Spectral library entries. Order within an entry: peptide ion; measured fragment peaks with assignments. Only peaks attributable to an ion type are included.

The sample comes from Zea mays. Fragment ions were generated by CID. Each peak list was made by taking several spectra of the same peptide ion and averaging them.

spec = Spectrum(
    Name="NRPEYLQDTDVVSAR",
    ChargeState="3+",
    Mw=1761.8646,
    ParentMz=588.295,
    m_z=np.array([1233.544,1232.536,1016.464,990.474,973.443,972.460,901.443,862.415,844.402,773.383,747.389,745.391,660.300,646.342,632.305,531.316,497.239,432.249,333.182,254.119]),
    intensity=np.array([58,54,155,239,119,105,162,691,109,701,376,166,999,536,202,362,370,410,159,65]),
    ann=["b10 isotope","b10","b8","y9","y9-NH3","y9-H2O","b7","y8","y8-H2O","b6","y7","a6","b5","y6","a5","y5","b4","y4","y3","b2-NH3"]
)
Estimated confidence: 0.99

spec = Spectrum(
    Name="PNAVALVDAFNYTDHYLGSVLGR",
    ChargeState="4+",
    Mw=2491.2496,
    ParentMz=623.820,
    m_z=np.array([963.966,914.920,914.417,864.463,847.904,834.422,821.394,812.877,780.411,747.862,701.413,690.847,665.389,588.323,566.318,453.242,444.282,425.249,382.204]),
    intensity=np.array([250,578,312,210,387,280,639,252,428,999,458,257,216,516,952,227,276,334,308]),
    ann=["y17++","y16++ isotope","y16++","y8","y15-H2O++","b9-NH3","y14++","y14-NH3++","b8","y13++","y7","y12++","b7","y6","b6","b5","y4","a5","b4"]
)
Estimated confidence: 0.99